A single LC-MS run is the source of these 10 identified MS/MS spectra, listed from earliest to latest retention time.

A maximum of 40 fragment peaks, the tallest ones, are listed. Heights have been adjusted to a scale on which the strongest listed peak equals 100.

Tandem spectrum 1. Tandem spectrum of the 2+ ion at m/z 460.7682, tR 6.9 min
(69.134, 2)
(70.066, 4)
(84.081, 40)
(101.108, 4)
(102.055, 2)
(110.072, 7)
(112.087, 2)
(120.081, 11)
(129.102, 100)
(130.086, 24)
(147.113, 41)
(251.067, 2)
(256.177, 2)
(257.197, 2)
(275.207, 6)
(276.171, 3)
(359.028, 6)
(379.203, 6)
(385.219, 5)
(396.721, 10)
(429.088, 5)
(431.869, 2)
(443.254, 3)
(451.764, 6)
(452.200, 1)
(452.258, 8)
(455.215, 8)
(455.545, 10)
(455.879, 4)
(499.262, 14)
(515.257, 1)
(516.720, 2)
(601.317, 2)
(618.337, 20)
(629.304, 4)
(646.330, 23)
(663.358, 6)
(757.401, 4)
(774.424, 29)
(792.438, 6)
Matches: {"RVENFKK": "99%"}
Mods: none
Formula: C41H69N13O11
Monoisotopic mass: 919.5240 Da
Error: -2.3 ppm
Observed mass: 919.522 Da
Annotated peaks:
ion	m/z
y1-H2O	129.102
y1	147.113
immonium K-NH3	84.081
b6	774.424
y1-NH3	130.086
b5	646.330
a5	618.337
b4	499.262
immonium F	120.081
p-NH3 2+	452.258
y2	275.207
p-H2O 2+	451.764
b6-NH3 2+	379.203
b3	385.219
b6-NH3	757.401
immonium K	101.108
b5-NH3	629.304
int(FK)	276.171
b2	256.177
y2-H2O	257.197
immonium R-NH3	112.087
immonium E	102.055

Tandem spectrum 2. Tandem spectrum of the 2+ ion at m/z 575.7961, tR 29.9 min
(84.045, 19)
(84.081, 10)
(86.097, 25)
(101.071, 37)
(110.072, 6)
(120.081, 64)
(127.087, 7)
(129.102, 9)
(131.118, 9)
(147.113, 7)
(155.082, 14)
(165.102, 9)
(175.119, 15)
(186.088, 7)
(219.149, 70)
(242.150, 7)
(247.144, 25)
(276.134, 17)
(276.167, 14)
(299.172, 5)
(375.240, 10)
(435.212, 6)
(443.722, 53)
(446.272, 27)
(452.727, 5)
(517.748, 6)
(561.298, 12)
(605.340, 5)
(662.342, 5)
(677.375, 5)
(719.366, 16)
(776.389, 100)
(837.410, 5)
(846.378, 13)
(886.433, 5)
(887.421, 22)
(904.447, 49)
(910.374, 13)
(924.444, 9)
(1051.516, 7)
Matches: {"VFQGGTDAVTR": "99%"}
Mods: none
Formula: C49H79N15O17
Monoisotopic mass: 1149.5778 Da
Error: -0.2 ppm
Observed mass: 1149.578 Da
Annotated peaks:
ion	m/z
y8	776.389
a2	219.149
immonium F	120.081
y9-H2O 2+	443.722
y9	904.447
immonium Q	101.071
y4	446.272
b2	247.144
y9-NH3	887.421
immonium Q-NH3	84.045
int(FQ)	276.134
y7	719.366
y1	175.119
y2	276.167
y5	561.298
int(QG)	186.088
y10	1051.516
y10-NH3 2+	517.748
y6	662.342
y9-H2O	886.433
y9 2+	452.727

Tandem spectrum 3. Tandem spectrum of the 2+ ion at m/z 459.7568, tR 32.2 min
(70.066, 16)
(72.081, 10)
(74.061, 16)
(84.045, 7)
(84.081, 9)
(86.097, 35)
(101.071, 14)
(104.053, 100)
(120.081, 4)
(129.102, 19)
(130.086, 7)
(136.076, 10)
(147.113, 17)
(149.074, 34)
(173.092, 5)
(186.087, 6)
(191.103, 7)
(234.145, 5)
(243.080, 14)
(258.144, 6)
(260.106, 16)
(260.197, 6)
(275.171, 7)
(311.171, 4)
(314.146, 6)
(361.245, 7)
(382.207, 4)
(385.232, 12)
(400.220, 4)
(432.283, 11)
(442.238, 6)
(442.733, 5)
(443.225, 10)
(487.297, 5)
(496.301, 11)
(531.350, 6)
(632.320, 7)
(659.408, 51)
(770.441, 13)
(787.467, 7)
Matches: {"MQGAVATLK": "99%"}
Mods: none
Formula: C39H71N11O12S
Monoisotopic mass: 917.5004 Da
Error: -1.5 ppm
Observed mass: 917.499 Da
Annotated peaks:
ion	m/z
immonium M	104.053
y7	659.408
immonium L/I	86.097
y1-H2O	129.102
y1	147.113
immonium T	74.061
b2	260.106
b2-NH3	243.080
immonium Q	101.071
y8-NH3	770.441
y8-H2O 2+	385.232
y4	432.283
immonium V	72.081
immonium K-NH3	84.081
y8	787.467
y3	361.245
y1-NH3	130.086
immonium Q-NH3	84.045
y2	260.197
int(QG)	186.087
y5	531.350
int(AT)	173.092

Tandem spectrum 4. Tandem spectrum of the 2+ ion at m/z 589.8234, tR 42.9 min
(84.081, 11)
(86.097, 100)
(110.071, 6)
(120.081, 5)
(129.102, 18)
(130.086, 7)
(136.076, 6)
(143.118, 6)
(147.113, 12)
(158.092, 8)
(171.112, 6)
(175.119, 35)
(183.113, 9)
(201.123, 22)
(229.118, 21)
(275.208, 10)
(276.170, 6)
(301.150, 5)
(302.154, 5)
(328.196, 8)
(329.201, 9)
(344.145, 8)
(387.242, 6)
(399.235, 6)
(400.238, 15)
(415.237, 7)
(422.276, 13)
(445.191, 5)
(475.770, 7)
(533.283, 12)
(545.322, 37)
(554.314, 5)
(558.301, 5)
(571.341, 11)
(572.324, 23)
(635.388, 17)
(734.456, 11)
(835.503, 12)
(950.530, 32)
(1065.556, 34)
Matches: {"IDDTVNVFKK": "99%"}
Mods: none
Formula: C53H87N13O17
Monoisotopic mass: 1177.6343 Da
Error: -1.7 ppm
Observed mass: 1177.632 Da
Annotated peaks:
ion	m/z
immonium L/I	86.097
y9	1065.556
y8	950.530
a2	201.123
b2	229.118
y1-H2O	129.102
y5	635.388
y3	422.276
y9 2+	533.283
y7	835.503
y1	147.113
immonium K-NH3	84.081
y6	734.456
y2	275.208
b3	344.145
y8 2+	475.770
y1-NH3	130.086
int(FK)	276.170
immonium F	120.081
b4	445.191

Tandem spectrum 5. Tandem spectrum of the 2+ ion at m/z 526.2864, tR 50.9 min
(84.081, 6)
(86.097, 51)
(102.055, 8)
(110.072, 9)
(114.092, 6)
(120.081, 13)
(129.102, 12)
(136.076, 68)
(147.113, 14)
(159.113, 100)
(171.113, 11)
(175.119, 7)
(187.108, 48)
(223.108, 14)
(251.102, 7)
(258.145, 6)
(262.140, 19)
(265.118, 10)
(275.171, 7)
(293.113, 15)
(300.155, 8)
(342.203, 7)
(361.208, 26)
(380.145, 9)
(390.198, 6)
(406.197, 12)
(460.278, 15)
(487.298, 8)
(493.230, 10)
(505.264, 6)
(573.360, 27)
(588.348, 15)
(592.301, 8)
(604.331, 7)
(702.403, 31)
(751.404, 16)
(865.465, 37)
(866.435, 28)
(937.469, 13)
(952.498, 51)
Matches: {"VSYELVVDK": "99%"}
Mods: none
Formula: C48H78N10O16
Monoisotopic mass: 1050.5597 Da
Error: -1.4 ppm
Observed mass: 1050.558 Da
Annotated peaks:
ion	m/z
a2	159.113
immonium Y	136.076
y8	952.498
immonium L/I	86.097
b2	187.108
y7	865.465
y6	702.403
y5	573.360
y3	361.208
y2	262.140
y4	460.278
int(YE)	293.113
int(SY-CO)	223.108
y1	147.113
int(YEL)	406.197
y1-H2O	129.102
int(SYEL)	493.230
int(YE-CO)	265.118
int(SYE)	380.145
b5	592.301
immonium E	102.055
int(ELV)	342.203
int(SY)	251.102
immonium K-NH3	84.081
int(YELV)	505.264

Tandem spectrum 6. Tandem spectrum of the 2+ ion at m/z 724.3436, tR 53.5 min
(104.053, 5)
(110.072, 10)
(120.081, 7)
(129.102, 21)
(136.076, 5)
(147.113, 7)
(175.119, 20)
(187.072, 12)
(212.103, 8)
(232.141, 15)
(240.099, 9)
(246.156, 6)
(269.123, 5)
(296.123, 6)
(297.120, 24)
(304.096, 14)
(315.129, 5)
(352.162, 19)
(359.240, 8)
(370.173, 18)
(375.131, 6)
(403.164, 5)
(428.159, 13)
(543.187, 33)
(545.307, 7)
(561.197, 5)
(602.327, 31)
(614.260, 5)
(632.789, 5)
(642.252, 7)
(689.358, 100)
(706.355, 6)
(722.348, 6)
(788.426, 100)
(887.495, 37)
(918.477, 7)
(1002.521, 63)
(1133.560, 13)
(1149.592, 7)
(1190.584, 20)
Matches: {"EGAGMDVVSGGELAR": "99%"}
Mods: none
Formula: C58H98N18O23S
Monoisotopic mass: 1446.6773 Da
Error: -3.2 ppm
Observed mass: 1446.673 Da
Annotated peaks:
ion	m/z
y8	788.426
y7	689.358
y10	1002.521
y9	887.495
b6-H2O	543.187
y6	602.327
b4-H2O	297.120
y12	1190.584
y1	175.119
int(GMD)	304.096
b5-H2O	428.159
y11	1133.560
b2	187.072
b3-H2O	240.099
y3	359.240
b7-H2O	642.252
y5	545.307
y2	246.156
int(AGMD)	375.131
b4	315.129
b6	561.197
int(GMDV)	403.164
immonium M	104.053

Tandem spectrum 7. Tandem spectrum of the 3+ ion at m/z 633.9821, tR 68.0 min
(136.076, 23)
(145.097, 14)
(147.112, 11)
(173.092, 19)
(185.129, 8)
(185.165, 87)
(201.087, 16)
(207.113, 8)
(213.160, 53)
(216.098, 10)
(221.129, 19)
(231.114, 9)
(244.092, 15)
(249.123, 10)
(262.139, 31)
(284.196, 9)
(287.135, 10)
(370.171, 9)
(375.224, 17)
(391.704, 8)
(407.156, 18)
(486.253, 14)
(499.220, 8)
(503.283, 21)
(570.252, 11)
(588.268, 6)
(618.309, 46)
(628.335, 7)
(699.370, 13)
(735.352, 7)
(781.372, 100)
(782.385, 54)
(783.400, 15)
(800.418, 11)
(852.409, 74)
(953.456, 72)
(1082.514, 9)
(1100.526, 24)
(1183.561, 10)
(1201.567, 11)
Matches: {"VLAETGGATFTAYDQIDK": "99%"}
Mods: none
Formula: C84H130N20O30
Monoisotopic mass: 1898.9262 Da
Error: -0.9 ppm
Observed mass: 1898.924 Da
Annotated peaks:
ion	m/z
y6	781.372
a2	185.165
y7	852.409
y8	953.456
b2	213.160
y5	618.309
y2	262.139
y9	1100.526
immonium Y	136.076
y4	503.283
int(TF-CO)	221.129
int(AT)	173.092
int(YDQ)	407.156
y3	375.224
int(AE)	201.087
int(DQ)	244.092
int(AT-CO)	145.097
y4-NH3	486.253
b8	699.370
b9	800.418
y1	147.112
y10	1201.567
int(TGGA)	287.135
y10-H2O	1183.561
int(TGG)	216.098
int(TF)	249.123
int(TF-H2O)	231.114
b3	284.196
y9-H2O	1082.514
int(LA)	185.129
b7	628.335
y14-H2O 2+	735.352

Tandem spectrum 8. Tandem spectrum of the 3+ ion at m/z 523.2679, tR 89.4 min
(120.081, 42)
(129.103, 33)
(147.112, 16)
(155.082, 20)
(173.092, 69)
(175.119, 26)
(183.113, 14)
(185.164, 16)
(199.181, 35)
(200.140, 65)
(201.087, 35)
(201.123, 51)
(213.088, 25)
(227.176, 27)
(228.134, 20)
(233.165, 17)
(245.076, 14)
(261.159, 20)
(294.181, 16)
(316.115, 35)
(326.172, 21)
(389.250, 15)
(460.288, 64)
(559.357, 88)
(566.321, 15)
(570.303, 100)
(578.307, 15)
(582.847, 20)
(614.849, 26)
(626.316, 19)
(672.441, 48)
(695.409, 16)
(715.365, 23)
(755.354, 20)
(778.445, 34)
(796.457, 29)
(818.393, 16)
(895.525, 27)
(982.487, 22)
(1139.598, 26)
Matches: {"AEDIPDLVHHFFK": "99%"}
Mods: none
Formula: C74H106N18O20
Monoisotopic mass: 1566.7831 Da
Error: -0.8 ppm
Observed mass: 1566.782 Da
Annotated peaks:
ion	m/z
y9 2+	570.303
a2	173.092
immonium F	120.081
b2	201.087
b3	316.115
y1-H2O	129.103
y9	1139.598
y5	715.365
int(DIP)	326.172
y1	147.112
y2	294.181
y4	578.307
Another precursor seems to contribute: AGLKPDITVIVATIR (3+), giving y1 175.119, y3 389.250, y4 460.288, y5 559.357, y6 672.441, b7 695.409, b8 796.457, b9 895.525

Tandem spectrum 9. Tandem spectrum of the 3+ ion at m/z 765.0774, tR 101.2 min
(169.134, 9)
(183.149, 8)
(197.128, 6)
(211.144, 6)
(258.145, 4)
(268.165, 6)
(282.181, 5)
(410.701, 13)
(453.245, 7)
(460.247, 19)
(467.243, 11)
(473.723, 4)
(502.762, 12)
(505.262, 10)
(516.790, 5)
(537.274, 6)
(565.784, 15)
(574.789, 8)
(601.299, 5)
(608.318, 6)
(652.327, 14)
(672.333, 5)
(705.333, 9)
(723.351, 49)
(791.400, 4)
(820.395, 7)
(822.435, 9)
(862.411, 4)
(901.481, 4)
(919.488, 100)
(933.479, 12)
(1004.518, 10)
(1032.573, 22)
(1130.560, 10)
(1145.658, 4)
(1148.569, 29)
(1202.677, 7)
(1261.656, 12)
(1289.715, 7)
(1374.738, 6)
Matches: {"AGHAGTLDPLASGILPVAFGEATK": "99%"}
Mods: none
Formula: C103H165N27O32
Monoisotopic mass: 2292.2114 Da
Error: -0.4 ppm
Observed mass: 2292.210 Da
Annotated peaks:
ion	m/z
y9	919.488
b13	1148.569
y10	1032.573
y9 2+	460.247
b13-H2O 2+	565.784
y6	652.327
b9 2+	410.701
b11 2+	502.762
b14	1261.656
b10	933.479
b10 2+	467.243
b13-H2O	1130.560
y5	505.262
b11	1004.518
int(PV-CO)	169.134
b8-H2O	705.333
y8	822.435
b13 2+	574.789
int(PL-CO)	183.149
b9	820.395
y13	1289.715
y12	1202.677
int(PVA)	268.165
b15	1374.738
b12-H2O 2+	537.274
b7	608.318
int(PV)	197.128
int(PL)	211.144
int(PVAFGE)	601.299
y10 2+	516.790
int(PLA)	282.181
y11	1145.658
int(SGI)	258.145
y9-H2O	901.481

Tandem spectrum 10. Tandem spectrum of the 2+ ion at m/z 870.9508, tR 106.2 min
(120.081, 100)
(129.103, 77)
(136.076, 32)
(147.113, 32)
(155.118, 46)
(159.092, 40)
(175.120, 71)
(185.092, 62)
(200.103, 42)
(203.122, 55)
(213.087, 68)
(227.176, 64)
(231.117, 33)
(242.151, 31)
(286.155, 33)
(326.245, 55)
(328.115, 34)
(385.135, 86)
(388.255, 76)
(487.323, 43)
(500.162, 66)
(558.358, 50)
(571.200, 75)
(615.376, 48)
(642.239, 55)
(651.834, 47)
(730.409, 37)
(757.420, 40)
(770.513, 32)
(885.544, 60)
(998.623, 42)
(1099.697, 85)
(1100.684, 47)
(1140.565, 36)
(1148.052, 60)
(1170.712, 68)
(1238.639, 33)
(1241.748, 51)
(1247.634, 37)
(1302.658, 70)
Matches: {"DPDGDAATLDVLAVLQK": "99%"}
Mods: none
Formula: C75H125N19O28
Monoisotopic mass: 1739.8941 Da
Error: -4.1 ppm
Observed mass: 1739.887 Da
Annotated peaks:
ion	m/z
b4	385.135
y1-H2O	129.103
y3	388.255
b6	571.200
b2	213.087
y11	1170.712
b5	500.162
a2	185.092
y8	885.544
b7	642.239
y12	1241.748
y5	558.358
y4	487.323
y9	998.623
b3	328.115
y1	147.113
y7	770.513
int(LQ)	242.151

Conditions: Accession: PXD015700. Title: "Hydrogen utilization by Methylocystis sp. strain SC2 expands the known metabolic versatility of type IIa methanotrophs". Derived from Methylocystis hydrogenophila. Sample details: strain: SC2; material: cells. Proteolysis was carried out with trypsin. The peptides were measured on Q Exactive.